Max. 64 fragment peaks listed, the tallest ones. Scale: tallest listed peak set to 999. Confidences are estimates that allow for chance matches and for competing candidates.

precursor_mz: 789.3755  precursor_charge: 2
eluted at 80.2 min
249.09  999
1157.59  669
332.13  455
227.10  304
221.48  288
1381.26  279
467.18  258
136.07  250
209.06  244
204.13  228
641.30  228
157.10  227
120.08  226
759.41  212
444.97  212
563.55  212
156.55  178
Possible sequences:
1. M[Oxidation]TTAPEIWDALEGK (low)
Measured neutral mass: 1576.736 Da
Explained peaks: 204.13: y2, 1157.59: y10, 249.09: b2, 332.13: b3-18, 227.10: internal PE, 641.30: internal PEIWD

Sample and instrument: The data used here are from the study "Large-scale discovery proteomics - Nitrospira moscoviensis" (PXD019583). The sample is from Nitrospira moscoviensis. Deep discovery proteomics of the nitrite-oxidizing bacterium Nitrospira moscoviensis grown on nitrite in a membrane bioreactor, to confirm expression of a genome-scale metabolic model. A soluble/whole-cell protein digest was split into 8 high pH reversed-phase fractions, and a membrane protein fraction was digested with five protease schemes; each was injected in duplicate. Recorded for this sample: run type: fraction series; strain: M-1; genome: NZ_CP011801.1; material: cells; medium: NOB mineral salts medium with nitrite; setting: membrane bioreactor, steady state; extract: soluble protein fraction, high pH reversed-phase fractionated; fraction: high pH fraction 5. The proteins underwent trypsin digestion. Instrument of acquisition: Q Exactive.